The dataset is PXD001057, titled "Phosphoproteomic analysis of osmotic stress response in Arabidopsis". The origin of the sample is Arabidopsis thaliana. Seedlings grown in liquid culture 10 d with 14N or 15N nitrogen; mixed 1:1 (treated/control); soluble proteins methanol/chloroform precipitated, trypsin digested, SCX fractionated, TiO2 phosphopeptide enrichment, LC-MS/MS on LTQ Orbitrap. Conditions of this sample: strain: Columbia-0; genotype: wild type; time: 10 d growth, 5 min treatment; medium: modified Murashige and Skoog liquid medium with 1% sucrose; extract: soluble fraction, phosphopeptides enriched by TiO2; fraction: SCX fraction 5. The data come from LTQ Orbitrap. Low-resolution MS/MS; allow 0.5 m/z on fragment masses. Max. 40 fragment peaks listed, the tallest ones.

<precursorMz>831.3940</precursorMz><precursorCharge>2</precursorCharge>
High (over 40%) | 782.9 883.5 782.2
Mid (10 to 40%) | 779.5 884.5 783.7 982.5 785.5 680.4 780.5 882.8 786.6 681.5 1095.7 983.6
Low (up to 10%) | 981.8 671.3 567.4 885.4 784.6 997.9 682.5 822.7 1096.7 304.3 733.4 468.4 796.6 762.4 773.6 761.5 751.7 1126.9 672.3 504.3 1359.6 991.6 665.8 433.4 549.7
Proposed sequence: VPQLEIVPN[Deamidated]S[Phospho]AEER
How sure: confident, 99%
Elemental formula: C68H113N18O28P; Bond coverage: 7 of 13; Measured neutral mass: 1660.773 Da; Order not fixed by the main ion series: V1-E5, P8-N9, E13-R14
Matched peaks: 304.3 (y2) | 433.4 (y3) | 504.3 (y4) | 567.4 (b5) | 671.3 (y5) | 672.3 (y5 M+1) | 680.4 (b6) | 761.5 (b7-H2O) | 762.4 (b7-NH3) | 779.5 (b7) | 780.5 (b7 M+1) | 782.9 (p-H3PO4++) | 785.5 (y7-H3PO4) | 786.6 (y7-H3PO4 M+1) | 822.7 (p-H2O++) | 883.5 (y7) | 982.5 (y8) | 983.6 (y8 M+1) | 991.6 (b9) | 1095.7 (y9) | 1096.7 (y9 M+1)